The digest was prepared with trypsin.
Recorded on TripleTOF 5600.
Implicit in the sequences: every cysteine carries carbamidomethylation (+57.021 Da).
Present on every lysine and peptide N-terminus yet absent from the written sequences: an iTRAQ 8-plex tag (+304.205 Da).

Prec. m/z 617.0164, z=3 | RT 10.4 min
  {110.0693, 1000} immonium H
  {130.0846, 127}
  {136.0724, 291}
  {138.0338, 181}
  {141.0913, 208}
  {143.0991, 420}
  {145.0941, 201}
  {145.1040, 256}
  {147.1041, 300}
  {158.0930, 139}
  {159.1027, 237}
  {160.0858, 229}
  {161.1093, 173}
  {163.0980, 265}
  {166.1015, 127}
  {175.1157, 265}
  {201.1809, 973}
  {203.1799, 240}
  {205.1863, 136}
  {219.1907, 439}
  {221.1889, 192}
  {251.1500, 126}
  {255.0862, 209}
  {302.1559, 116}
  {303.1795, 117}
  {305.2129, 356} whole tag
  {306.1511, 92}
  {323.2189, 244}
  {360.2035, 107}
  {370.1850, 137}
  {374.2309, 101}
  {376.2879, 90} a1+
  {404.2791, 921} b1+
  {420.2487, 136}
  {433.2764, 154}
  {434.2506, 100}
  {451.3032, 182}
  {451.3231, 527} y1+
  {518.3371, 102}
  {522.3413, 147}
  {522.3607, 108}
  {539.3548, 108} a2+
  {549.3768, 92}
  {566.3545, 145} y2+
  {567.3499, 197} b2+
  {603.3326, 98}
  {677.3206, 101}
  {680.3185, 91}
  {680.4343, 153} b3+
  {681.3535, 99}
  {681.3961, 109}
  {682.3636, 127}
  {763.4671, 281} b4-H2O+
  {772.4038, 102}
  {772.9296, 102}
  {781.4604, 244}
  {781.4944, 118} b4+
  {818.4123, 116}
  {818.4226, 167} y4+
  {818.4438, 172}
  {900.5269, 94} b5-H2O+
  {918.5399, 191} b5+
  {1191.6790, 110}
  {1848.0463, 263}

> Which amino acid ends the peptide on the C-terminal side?
Lysine (K)

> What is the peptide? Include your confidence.
VYITHLHDDK (prob. 99%)

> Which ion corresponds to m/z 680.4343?
You are looking at b3+ at m/z 680.4343, which corresponds to the first 3 residues (VYI), charge 1+.

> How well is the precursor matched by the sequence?
Error in ppm: -4.4 (calculated m/z 617.0191).